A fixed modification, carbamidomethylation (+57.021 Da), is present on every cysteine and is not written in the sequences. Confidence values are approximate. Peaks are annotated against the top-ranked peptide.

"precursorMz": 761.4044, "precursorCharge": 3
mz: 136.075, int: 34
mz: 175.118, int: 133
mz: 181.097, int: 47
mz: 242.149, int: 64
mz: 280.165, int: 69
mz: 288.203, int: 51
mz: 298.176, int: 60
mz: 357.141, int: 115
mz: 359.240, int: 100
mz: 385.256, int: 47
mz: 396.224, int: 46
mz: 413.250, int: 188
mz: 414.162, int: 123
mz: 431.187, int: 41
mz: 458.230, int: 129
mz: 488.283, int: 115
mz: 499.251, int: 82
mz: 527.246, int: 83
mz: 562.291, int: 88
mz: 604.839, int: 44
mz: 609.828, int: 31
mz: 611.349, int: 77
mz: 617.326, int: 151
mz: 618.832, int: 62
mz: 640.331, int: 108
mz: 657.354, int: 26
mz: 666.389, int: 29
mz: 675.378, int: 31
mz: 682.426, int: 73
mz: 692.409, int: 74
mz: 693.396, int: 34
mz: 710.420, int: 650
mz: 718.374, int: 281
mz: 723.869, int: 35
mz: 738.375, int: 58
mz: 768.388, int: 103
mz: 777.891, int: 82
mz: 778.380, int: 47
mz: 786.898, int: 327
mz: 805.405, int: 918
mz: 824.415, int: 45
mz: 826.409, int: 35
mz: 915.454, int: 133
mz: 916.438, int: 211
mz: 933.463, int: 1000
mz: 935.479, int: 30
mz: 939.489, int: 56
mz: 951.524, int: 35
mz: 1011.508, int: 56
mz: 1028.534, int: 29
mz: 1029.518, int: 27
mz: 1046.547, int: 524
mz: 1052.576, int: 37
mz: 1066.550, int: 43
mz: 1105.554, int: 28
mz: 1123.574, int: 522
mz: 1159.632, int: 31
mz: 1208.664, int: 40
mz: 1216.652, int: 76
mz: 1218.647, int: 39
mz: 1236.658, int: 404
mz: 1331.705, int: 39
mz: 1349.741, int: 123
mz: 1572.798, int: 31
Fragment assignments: 175.12 y1 +R; 288.20 y2 +I; 359.24 y3 +A; 488.28 y4 +E; 617.33 y5 +E; 718.37 y6 +T; 805.41 y7 +S; 933.46 y8 +Q; 1046.55 y9 +L; 1159.63 y10 +L; 1216.65 y11 +G; 738.38 y14²⁺ +GSD; 1572.80 y15 +P; 786.90 y15²⁺; 935.48 y18²⁺ +PTV; 413.25 b4; 611.35 b6 +PT; 710.42 b7 +V; 951.52 b10 +PGS; 1066.55 b11 +D; 1123.57 b12 +G; 562.29 b12²⁺; 1236.66 b13 +L; 618.83 b13²⁺; 1349.74 b14 +L; 675.38 b14²⁺; 915.45 y8-H2O; 916.44 y8-NH3; 458.23 y8-H2O²⁺; 1028.53 y9-H2O; 1029.52 y9-NH3; 777.89 y15-H2O²⁺; 778.38 y15-NH3²⁺; 396.22 b4-NH3; 692.41 b7-H2O; 693.40 b7-NH3; 1105.55 b12-H2O; 1218.65 b13-H2O; 609.83 b13-H2O²⁺; 385.26 a4; 682.43 a7; 1208.66 a13; 242.15 int LQ; 280.17 int VPT-H2O; 298.18 int VPT; 357.14 int PGSD; 414.16 int PGSDG; 527.25 int PGSDGL
Putative peptide: KANVPTVPGSDGLLQSTEEAIR
How sure: confident
Modified residues: none; Error: -0.0 ppm; Bond coverage: 16 of 21; From protein: Biotin carboxylase (KIW84_070615, A0A9D4VGS8); Taxon: Pisum sativum

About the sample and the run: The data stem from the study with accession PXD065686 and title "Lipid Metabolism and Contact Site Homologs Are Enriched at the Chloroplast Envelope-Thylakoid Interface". The biological source of the sample is Lathyrus oleraceus. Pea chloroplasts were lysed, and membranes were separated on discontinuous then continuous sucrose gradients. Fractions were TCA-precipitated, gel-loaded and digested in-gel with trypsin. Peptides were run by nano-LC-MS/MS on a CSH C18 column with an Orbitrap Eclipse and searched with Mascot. The proteins underwent trypsin digestion. The measurements were made on Orbitrap Eclipse.